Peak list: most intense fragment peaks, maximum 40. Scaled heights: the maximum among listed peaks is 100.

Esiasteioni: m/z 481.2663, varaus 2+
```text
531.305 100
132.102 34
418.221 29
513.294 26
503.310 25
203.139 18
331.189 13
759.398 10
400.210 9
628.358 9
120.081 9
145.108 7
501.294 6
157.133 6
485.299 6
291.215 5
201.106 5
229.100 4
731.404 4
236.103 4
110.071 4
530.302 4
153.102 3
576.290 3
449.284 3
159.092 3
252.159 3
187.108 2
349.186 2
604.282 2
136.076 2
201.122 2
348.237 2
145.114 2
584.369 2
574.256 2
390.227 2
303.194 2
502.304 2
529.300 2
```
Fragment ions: 132.10 = y1 +L, 203.14 = y2 +A, 331.19 = b1 +(itraq4)-W, 418.22 = b2 +S, 531.31 = b3 +L, 628.36 = b4 +P, 759.40 = b5 +M, 400.21 = b2-H2O, 513.29 = b3-H2O, 303.19 = a1, 390.23 = a2, 503.31 = a3, 731.40 = a5, 201.11 = internal-PM-CO, 201.12 = internal-SL, 229.10 = internal-PM, 159.09 = W immonium, 145.11 = intact tag
Suggested sequence: (itraq4)-WSLPMAL (0.99)
PTMs: an iTRAQ 4-plex tag on the N-terminus | Chemical formula: C43[13C]3H72N9[15N]O10S | Monoisotopic mass: 960.5225 Da | Observed mass: 960.518 Da | Peptide ends: one end was not made by the enzyme | Stretches of unproven order: none

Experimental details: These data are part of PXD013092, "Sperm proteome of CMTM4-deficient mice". This sample is of Mus musculus origin. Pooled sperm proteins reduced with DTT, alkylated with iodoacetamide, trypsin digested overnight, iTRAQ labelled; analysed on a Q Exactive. Protease for the digest: trypsin. MS used: Q Exactive.